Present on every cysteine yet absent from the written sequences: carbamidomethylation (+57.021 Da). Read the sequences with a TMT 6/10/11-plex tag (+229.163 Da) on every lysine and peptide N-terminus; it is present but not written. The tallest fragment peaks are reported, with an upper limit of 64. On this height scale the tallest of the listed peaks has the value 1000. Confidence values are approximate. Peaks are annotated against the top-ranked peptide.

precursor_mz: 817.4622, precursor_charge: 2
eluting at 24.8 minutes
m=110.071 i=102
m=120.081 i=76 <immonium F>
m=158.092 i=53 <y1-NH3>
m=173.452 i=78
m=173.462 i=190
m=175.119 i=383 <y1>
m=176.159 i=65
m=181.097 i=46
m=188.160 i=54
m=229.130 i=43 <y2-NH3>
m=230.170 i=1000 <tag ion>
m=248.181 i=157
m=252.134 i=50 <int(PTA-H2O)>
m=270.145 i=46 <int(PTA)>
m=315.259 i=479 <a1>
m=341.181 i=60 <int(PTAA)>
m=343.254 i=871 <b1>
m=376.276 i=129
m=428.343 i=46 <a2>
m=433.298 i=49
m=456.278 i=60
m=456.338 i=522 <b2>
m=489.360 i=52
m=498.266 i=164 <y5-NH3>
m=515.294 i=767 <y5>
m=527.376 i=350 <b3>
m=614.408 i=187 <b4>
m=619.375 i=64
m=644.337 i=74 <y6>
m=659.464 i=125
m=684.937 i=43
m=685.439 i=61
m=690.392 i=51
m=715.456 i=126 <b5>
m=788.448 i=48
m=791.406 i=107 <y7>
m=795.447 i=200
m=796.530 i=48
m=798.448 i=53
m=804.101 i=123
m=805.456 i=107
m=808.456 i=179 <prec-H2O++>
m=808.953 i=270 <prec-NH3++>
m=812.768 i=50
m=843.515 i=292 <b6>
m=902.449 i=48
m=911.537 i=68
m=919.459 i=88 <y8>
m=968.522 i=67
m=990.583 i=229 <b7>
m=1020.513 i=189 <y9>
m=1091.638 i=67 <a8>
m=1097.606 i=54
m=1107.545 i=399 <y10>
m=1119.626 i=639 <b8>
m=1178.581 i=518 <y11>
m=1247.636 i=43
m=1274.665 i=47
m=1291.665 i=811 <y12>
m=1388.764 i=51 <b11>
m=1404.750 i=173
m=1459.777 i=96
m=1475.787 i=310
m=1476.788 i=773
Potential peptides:
  ILASTQFEPTAAR - 99%
Calculated monoisotopic mass: 1632.9038 Da
Error: +3.7 ppm
Bond coverage: 10 of 12
Stretches of unproven order: P9-A11

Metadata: The sample derives from Homo sapiens. Sample conditions: material: sperm from semen; clinical group: normal. The digestion used trypsin. Precursors were fragmented using HCD; instrument: Orbitrap Fusion.